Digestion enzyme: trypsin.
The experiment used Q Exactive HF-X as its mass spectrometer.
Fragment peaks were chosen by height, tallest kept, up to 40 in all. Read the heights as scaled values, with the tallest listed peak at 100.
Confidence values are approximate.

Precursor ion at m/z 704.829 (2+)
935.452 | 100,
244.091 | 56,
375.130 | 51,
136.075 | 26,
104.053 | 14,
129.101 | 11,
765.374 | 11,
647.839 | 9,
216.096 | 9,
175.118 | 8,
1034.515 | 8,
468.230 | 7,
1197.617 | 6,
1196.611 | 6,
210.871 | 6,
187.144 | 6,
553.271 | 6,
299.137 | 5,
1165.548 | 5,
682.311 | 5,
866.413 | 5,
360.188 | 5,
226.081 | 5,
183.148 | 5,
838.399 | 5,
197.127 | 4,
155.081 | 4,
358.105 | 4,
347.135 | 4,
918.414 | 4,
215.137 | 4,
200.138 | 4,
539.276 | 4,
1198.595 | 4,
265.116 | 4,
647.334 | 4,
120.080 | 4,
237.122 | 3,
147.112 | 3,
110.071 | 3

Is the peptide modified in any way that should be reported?
Nope.

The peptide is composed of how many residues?
Length: 13 residues.

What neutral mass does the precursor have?
A neutral mass of 1407.643 Da follows from (m/z − 1.00728) × 2.

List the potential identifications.
NEMVPGVEGGYTR, secure

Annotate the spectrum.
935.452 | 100 [y9],
244.091 | 56 [b2],
375.130 | 51 [b3],
136.075 | 26 [immonium Y],
104.053 | 14 [immonium M],
129.101 | 11 [?],
765.374 | 11 [?],
647.839 | 9 [?],
216.096 | 9 [a2],
175.118 | 8 [y1],
1034.515 | 8 [y10],
468.230 | 7 [y9++],
1197.617 | 6 [?],
1196.611 | 6 [?],
210.871 | 6 [?],
187.144 | 6 [?],
553.271 | 6 [y5],
299.137 | 5 [?],
1165.548 | 5 [?],
682.311 | 5 [y6],
866.413 | 5 [?],
360.188 | 5 [?],
226.081 | 5 [b2-H2O],
183.148 | 5 [?],
838.399 | 5 [y8],
197.127 | 4 [VP internal],
155.081 | 4 [PG internal],
358.105 | 4 [b3-NH3],
347.135 | 4 [a3],
918.414 | 4 [?],
215.137 | 4 [?],
200.138 | 4 [?],
539.276 | 4 [?],
1198.595 | 4 [?],
265.116 | 4 [YT internal],
647.334 | 4 [?],
120.080 | 4 [?],
237.122 | 3 [YT-CO internal],
147.112 | 3 [?],
110.071 | 3 [?]

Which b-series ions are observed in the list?
b2 and b3.

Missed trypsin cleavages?
Missed cleavages: none.

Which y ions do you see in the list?
y1, y5, y6, y8, y9 and y10.